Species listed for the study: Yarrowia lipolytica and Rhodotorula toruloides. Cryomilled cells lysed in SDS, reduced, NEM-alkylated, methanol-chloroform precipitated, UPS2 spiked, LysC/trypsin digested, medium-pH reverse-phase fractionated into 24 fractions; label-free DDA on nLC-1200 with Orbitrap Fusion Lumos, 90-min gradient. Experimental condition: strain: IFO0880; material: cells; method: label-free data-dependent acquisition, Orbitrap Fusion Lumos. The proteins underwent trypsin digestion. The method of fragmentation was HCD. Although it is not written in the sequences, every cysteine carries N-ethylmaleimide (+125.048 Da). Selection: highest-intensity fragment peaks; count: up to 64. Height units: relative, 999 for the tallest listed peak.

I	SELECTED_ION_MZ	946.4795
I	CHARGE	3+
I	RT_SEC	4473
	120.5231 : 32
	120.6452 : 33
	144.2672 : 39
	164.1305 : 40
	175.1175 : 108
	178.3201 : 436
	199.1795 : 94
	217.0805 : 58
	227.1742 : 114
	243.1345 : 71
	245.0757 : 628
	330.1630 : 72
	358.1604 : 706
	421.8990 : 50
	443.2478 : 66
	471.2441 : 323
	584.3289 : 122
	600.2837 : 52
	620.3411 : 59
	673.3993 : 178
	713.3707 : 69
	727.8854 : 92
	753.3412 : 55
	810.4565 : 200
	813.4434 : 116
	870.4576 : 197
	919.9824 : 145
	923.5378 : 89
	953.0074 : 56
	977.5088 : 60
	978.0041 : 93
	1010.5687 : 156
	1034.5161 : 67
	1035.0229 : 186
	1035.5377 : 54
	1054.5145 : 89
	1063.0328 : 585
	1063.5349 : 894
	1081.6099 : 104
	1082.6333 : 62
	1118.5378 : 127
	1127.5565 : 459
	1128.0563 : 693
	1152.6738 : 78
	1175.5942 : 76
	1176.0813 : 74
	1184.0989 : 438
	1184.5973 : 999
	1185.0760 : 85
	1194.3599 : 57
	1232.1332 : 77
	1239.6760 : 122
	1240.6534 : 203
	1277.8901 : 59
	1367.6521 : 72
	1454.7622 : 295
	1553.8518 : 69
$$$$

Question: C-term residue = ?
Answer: R = arginine.

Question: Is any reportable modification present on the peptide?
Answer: Nope.

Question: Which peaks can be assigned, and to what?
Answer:
| m/z | ion |
|---|---|
| 175.1175 | y1 |
| 199.1795 | II-28 internal |
| 217.0805 | a2 |
| 227.1742 | II internal |
| 243.1345 | EI internal |
| 245.0757 | b2 |
| 330.1630 | a3 |
| 358.1604 | b3 |
| 443.2478 | a4 |
| 471.2441 | b4 |
| 584.3289 | b5 |
| 620.3411 | y12^2 |
| 673.3993 | y6 |
| 713.3707 | b6 |
| 727.8854 | y14^2 |
| 810.4565 | y7 |
| 870.4576 | y17^2 |
| 919.9824 | y18^2 |
| 923.5378 | y8 |
| 977.5088 | y19^2 |
| 978.0041 | y19^2 13C |
| 1010.5687 | y9 |
| 1034.5161 | y20^2 |
| 1054.5145 | y21-17^2 |
| 1063.0328 | y21^2 |
| 1063.5349 | y21^2 13C |
| 1081.6099 | y10 |
| 1118.5378 | y22-18^2 |
| 1127.5565 | y22^2 |
| 1128.0563 | y22^2 13C |
| 1175.5942 | y23-17^2 |
| 1184.0989 | y23^2 |
| 1184.5973 | y23^2 13C |
| 1232.1332 | y24-17^2 |
| 1239.6760 | y12 |
| 1240.6534 | y24^2 |
| 1454.7622 | y14 |
| 1553.8518 | y15 |

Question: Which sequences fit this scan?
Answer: {"DEIILEGNDVDAVSQSAASIHGQTLVR": 0.99}

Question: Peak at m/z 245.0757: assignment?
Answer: m/z 245.0757 is assigned as b2, that is, the first 2 residues (DE), charge 1+.

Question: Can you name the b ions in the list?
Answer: b2, b3, b4, b5 and b6.